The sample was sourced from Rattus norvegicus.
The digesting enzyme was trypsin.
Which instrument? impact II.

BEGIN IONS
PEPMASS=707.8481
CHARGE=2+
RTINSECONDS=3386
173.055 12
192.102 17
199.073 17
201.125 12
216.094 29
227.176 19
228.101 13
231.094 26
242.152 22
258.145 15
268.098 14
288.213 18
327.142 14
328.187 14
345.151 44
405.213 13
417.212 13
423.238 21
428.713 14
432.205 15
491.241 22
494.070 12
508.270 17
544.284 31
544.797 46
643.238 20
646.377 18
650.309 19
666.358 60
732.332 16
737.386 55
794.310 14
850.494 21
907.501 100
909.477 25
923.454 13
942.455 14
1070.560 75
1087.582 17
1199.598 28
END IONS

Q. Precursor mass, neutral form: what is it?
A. Take the m/z, subtract 1.00728, multiply what remains by 2, and you get 1413.682 Da.

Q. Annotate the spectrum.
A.
y9 907.501
y10 1070.560
y6 666.358
y7 737.386
y11 1199.598
int GLA 242.152
y8 850.494
y3 423.238
b2-NH3 199.073
b7-NH3 732.332
int YGLA 405.213

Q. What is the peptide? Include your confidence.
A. NTEYGLASGVFTR, very high

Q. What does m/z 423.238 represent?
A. Peak at m/z 423.238, assigned y3: the last 3 residues (FTR), charge 1+.

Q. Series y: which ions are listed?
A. y3, y6, y7, y8, y9, y10 and y11.

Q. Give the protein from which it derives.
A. 10-formyltetrahydrofolate dehydrogenase (Aldh1l2, A0A8I5ZRH3), residues 850 to 862.

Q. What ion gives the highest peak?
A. m/z 907.501 represents y9, namely the last 9 residues (GLASGVFTR), charge 1+.